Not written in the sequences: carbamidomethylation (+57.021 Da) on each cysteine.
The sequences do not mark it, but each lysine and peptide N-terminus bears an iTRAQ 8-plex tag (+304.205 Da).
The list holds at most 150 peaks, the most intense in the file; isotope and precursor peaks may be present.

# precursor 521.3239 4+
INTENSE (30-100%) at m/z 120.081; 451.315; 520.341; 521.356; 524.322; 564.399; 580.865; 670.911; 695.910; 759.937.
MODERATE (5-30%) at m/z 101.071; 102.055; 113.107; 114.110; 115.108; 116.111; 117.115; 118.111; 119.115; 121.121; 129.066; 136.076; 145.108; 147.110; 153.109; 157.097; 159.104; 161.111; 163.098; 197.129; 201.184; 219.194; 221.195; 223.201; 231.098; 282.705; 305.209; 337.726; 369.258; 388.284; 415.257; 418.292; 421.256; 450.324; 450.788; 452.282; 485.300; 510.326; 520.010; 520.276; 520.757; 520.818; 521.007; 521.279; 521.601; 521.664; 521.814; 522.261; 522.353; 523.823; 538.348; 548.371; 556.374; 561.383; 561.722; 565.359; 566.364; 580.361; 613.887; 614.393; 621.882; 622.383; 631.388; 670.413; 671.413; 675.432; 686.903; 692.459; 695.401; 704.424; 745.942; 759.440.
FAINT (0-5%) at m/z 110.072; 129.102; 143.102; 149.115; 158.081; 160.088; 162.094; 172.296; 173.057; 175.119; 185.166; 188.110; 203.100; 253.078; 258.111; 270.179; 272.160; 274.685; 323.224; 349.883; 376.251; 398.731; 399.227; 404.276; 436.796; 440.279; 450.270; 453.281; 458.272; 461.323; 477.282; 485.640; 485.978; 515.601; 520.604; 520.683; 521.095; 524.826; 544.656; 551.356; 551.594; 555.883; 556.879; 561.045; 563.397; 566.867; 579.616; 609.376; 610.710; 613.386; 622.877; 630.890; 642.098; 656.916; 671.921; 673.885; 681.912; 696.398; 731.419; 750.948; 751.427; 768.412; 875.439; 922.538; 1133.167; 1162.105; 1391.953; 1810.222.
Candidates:
* KYFLTEQLK (confidence 0.99)
Calculated mass: 2081.2653 Da
Precursor mass error: +0.6 ppm
Backbone bonds with an ion: 8 of 8
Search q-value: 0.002
From protein: Lon protease homolog, mitochondrial (PHATRDRAFT_18202, B7FSL4)
Protein positions: 304-312
Precursor neutral mass: 2081.266 Da
Matched peaks: Q immonium (101.071), E immonium (102.055), reporter (113.107), reporter (114.110), reporter (115.108), reporter (116.111), reporter (117.115), reporter (118.111), reporter (119.115), reporter (121.121), Y immonium (136.076), internal TE-CO (203.100), internal TE (231.098), y2++ (282.705), whole tag (305.209), b1++ (369.258), b2++ (450.788), y1 (451.315), b3++ (524.322), b3++ isotope (524.826), y2 (564.399), b4++ (580.865), b5-H2O++ (622.383), b5-NH3++ (622.877), b5++ (631.388), y3-NH3 (675.432), b6-H2O++ (686.903), y3 (692.459), b6++ (695.910), b7-NH3++ (751.427), b7++ (759.937), y5 (922.538)

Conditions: Biological source: Phaeodactylum tricornutum. The sample: material: cells. Enzyme used for proteolysis: trypsin. MS instrument: LTQ Orbitrap Velos.